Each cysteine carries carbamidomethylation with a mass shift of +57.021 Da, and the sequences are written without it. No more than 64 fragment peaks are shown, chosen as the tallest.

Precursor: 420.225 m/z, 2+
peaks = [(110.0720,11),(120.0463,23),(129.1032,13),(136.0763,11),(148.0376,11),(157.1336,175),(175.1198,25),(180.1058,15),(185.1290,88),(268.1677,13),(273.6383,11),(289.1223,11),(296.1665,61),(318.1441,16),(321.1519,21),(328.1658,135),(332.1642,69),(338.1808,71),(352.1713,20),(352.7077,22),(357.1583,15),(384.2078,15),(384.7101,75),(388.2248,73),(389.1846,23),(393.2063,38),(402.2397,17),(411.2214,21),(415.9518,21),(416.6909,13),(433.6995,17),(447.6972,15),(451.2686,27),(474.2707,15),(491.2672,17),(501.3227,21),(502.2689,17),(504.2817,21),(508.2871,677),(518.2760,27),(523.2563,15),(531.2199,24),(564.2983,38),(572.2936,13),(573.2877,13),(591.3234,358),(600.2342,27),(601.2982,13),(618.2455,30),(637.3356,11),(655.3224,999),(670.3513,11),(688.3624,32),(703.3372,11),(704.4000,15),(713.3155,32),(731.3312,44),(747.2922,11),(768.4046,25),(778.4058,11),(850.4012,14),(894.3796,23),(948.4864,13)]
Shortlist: {"ALM[+15.9949]GLYR": "99%"}
PTMs: oxidation on M3
Molecular formula: C37H62N10O10S
Calculated monoisotopic mass: 838.4371 Da
Explained intensity: 80%
Bond coverage: 6 of 6
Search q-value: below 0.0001
Observed mass: 838.435 Da
Stretches of unproven order: none
Assignments: 175.1198: y1, 338.1808: y2, 451.2686: y3, 508.2871: y4, 655.3224: y5, 328.1658: y5^2+, 768.4046: y6, 384.7101: y6^2+, 185.1290: b2, 332.1642: b3, 389.1846: b4, 502.2689: b5, 321.1519: y2-NH3, 491.2672: y4-NH3, 591.3234: y5-CH4SO, 296.1665: y5-CH4SO^2+, 352.7077: y6-CH4SO^2+, 268.1677: b3-CH4SO, 157.1336: a2, 474.2707: a5, 388.2248: parent-CH4SO^2+, 411.2214: parent-H2O^2+, 136.0763: imm(Y)

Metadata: Sample organism: Sus scrofa domesticus. The study compares the proteome of fresh and frozen-thawed boar spermatozoa taken from the cauda epididymis and from the ejaculate of the same boars, which differ in how well they survive freezing. Four sperm sources (fresh and frozen-thawed, epididymal and ejaculated) were quantified by SWATH with three technical replicates each. Experimental condition: material: spermatozoa. The protein sample was treated with trypsin for digestion. Source instrument: TripleTOF 5600.